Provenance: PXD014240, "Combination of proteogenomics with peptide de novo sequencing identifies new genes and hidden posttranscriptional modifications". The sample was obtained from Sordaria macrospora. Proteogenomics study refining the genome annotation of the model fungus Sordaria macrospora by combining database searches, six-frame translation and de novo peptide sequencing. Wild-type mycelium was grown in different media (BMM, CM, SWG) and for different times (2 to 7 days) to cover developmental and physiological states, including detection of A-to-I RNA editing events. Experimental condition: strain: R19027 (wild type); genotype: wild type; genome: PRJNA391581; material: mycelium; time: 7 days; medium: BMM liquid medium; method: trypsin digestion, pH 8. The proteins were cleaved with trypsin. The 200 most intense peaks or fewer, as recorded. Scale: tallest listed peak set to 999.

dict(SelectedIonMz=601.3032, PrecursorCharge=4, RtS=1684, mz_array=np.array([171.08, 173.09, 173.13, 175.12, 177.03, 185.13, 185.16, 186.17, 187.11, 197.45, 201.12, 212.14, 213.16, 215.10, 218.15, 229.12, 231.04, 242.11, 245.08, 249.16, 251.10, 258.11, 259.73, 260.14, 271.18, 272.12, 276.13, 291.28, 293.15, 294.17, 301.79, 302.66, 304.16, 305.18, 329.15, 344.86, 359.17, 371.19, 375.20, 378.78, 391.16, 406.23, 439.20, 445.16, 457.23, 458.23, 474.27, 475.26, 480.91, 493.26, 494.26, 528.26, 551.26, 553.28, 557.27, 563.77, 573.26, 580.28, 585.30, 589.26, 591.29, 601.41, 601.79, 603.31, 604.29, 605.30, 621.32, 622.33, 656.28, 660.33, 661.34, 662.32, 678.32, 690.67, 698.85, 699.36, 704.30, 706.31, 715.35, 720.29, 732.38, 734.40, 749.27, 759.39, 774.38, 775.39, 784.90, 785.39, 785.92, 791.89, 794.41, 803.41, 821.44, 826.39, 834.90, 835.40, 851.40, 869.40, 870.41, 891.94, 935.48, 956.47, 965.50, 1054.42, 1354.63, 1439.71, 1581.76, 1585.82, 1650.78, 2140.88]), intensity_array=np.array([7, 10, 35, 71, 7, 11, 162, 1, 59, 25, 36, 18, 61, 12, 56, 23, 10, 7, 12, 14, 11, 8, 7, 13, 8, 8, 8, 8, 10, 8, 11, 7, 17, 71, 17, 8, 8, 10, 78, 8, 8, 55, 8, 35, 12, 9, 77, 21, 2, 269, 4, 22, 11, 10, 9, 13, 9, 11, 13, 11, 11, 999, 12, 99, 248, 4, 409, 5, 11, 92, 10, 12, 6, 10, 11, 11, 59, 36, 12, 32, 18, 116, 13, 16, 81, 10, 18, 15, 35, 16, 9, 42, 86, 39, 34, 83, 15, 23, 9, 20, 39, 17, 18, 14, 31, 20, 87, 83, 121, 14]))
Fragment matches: internal-DV-CO 187.11, y2-NH3 201.12, b2-CH4SO 212.14, internal-DV 215.10, y2 218.15, internal-DI 229.12, b2 276.13, internal-HR 294.17, y3 305.18, b3 391.16, y4 406.23, internal-DVDD 445.16, internal-KDVD 458.23, y5 493.26, y5 iso1 494.26, b9++ 563.77, precursor-CH4SO++++ 585.30, y6-H2O 603.31, y6-NH3 604.29, y6-NH3 iso1 605.30, y6 621.32, y6 iso1 622.33, b6 720.29, y7 734.40, y8-H2O 803.41, y8 821.44, b14-NH3++ 826.39, b14++ 834.90, y9 935.48, b11 1354.63, b13 1581.76, b14-H2O 1650.78
Candidate peptides:
- M[Oxidation]KDVDDIHRPMLNSLQSTSAK | favoured
- MKDVDDIHRPM[Oxidation]LNSLQSTSAK | outside chance
These differ only in where the modification sits.
Source protein: Probable acetate kinase (SMACR_04303, A0A8S8ZY34)
Residues: 1-21
Protein's organism: Sordaria macrospora
Measured neutral mass: 2401.184 Da